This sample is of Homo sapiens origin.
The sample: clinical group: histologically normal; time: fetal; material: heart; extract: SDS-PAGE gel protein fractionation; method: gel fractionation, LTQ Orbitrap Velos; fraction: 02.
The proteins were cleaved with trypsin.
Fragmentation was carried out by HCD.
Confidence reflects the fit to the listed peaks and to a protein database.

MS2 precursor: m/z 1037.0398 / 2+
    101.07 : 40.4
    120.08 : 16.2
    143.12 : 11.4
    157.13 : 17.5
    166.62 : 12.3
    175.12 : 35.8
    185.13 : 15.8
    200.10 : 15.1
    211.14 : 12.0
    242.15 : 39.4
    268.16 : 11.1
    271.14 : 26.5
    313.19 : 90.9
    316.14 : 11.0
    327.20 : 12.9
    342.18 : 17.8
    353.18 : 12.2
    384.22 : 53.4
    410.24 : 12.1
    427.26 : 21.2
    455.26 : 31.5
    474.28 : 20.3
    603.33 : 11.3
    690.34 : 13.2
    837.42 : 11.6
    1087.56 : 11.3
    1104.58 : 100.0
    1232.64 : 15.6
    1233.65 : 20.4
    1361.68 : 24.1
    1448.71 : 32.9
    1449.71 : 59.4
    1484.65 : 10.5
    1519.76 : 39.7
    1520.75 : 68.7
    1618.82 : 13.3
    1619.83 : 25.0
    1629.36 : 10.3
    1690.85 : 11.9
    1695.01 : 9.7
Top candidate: ALQAAVASEQPGLFSEWLR, probability 99%
Calculated mass: 2072.0691 Da
Mass error: -1.9 ppm
Explained intensity: 79%
Bond coverage: 13 of 18
Neutral mass: 2072.065 Da
Fragment matches: 175.12 y1+, 474.28 y3+, 603.33 y4+, 837.42 y6+, 1104.58 y9+, 1232.64 y10+, 1361.68 y11+, 1448.71 y12+, 1519.76 y13+, 1618.82 y14+, 185.13 b2+, 313.19 b3+, 384.22 b4+, 455.26 b5+, 1087.56 y9-NH3+, 157.13 a2+, 427.26 a5+, 200.10 internal-QA, 242.15 internal-LQ, 268.16 internal-PGL, 271.14 internal-QAA, 101.07 imm Q, 120.08 imm F, 1233.65 y10+ isotope, 1520.75 y13+ isotope, 1619.83 y14+ isotope